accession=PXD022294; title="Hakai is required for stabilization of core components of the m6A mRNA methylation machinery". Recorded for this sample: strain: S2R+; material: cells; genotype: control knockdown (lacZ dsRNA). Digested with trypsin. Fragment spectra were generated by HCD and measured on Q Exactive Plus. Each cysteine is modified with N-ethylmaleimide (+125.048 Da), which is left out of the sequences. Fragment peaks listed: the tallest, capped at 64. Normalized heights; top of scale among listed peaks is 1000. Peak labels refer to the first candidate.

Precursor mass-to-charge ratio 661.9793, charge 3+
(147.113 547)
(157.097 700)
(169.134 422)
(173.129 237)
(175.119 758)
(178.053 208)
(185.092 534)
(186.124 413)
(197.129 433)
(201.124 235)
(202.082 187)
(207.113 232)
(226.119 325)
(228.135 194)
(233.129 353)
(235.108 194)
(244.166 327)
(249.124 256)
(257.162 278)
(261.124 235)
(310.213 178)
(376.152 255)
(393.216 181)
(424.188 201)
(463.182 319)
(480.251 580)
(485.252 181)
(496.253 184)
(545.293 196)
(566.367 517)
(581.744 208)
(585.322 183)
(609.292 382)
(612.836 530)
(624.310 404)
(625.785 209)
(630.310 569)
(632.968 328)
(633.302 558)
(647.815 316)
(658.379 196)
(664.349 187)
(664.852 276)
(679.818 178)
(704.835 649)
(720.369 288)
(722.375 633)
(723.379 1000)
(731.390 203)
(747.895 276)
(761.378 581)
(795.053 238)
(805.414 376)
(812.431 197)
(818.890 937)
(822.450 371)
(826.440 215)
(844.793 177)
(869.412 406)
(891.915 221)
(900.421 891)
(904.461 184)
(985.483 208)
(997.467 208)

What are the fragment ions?
m/z 175.119: y_1
m/z 496.253: y_4
m/z 624.310: y_5
m/z 723.379: y_6
m/z 822.450: y_7
m/z 647.815: y_11^2
m/z 704.835: y_12^2
m/z 761.378: y_13^2
m/z 818.890: y_14^2
m/z 900.421: y_15^2
m/z 632.968: y_16^3
m/z 185.092: b_2
m/z 463.182: b_4
m/z 581.744: b_10^2
m/z 805.414: y_7-NH3
m/z 891.915: y_15-NH3^2
m/z 157.097: a_2
m/z 376.152: int(PYD)
m/z 633.302: y_16^3 M+1

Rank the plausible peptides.
#1 SPYDINGYDHVVQYSAR [very high, 99%]